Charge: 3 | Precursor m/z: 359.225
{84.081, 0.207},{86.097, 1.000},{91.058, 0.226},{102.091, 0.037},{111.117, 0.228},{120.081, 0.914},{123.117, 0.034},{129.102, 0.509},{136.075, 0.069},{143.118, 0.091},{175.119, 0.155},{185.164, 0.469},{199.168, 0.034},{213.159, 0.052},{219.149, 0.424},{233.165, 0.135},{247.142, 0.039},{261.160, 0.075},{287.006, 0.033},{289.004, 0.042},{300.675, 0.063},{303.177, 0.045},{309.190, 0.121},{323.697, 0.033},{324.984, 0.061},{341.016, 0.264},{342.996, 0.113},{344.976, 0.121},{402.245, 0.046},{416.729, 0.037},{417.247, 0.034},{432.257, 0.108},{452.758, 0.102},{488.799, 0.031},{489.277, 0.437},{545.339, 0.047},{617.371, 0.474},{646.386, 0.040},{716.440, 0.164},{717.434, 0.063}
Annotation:
84.081: K-NH3 immonium
86.097: L/I immonium
120.081: F immonium
175.119: y1
185.164: a2
213.159: b2
219.149: int(FV-CO)
233.165: int(IF-CO)
247.142: int(FV)
261.160: int(IF)
300.675: y5-NH3++
303.177: y2
309.190: y5++
402.245: y3
432.257: y7++
488.799: y8++
489.277: y4
617.371: y5
716.440: y6
Leading candidate: VIFVKSVQR
Match confidence: very strong
Formula: C50H86N14O12
Monoisotopic mass: 1074.6550 Da
Intensity explained: 69%
Backbone bonds with an ion: 8 of 8
Protein match: Spliceosome RNA helicase DDX39B (DDX39B, Q13838)
Location: 291-299
Protein's organism: Homo sapiens
Measured neutral mass: 1074.653 Da
Order taken from the database: none

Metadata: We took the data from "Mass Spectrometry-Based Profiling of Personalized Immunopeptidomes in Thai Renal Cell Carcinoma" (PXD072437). Organism of origin: Homo sapiens. Sample details: material: kidney tumour tissue; clinical group: renal cell carcinoma; extract: HLA class I immunopeptides (W6/32 immunoprecipitation); fraction: 1. Measurement was carried out with no protease digestion. Acquired on Q Exactive HF.